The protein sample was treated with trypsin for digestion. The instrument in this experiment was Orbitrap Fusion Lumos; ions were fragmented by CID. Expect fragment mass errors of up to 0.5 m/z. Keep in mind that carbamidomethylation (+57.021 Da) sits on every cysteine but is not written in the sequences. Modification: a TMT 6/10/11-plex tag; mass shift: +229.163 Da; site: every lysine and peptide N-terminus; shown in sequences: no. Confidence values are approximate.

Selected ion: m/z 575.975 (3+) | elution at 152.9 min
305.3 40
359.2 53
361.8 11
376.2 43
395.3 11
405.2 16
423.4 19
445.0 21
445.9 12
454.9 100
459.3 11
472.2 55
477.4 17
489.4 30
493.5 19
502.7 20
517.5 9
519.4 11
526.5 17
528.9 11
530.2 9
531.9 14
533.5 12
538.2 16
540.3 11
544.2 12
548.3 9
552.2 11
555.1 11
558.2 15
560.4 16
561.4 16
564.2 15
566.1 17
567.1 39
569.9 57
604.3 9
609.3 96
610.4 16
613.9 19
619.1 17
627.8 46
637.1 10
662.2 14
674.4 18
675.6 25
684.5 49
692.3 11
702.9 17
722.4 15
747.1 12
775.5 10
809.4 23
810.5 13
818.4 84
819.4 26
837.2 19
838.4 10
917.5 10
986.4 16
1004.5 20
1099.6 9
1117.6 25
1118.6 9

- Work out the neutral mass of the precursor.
  (m/z − 1.00728) × 3 = 1724.903 Da.

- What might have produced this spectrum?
  DLNMDVSLHLPSR
Estimated probability: 99%

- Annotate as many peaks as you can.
  y3: 359.2
y4: 472.2
y5: 609.3
y5++: 305.3
y6: 722.4
y6++: 361.8
y7: 809.4
y7++: 405.2
y8++: 454.9
b5: 818.4
b6: 917.5
b6++: 459.3
b7: 1004.5
b7++: 502.7
b8: 1117.6
b9++: 627.8
b10++: 684.5
b7-H2O: 986.4
parent-H2O+++: 569.9
y5 M+1: 610.4
y7 M+1: 810.5
b5 M+1: 819.4
b8 M+1: 1118.6

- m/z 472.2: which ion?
  The m/z 472.2 peak is y4, meaning the last 4 residues (LPSR), charge 1+.

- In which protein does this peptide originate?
  Complement C3 (C3, P01026), residues 1291 to 1303.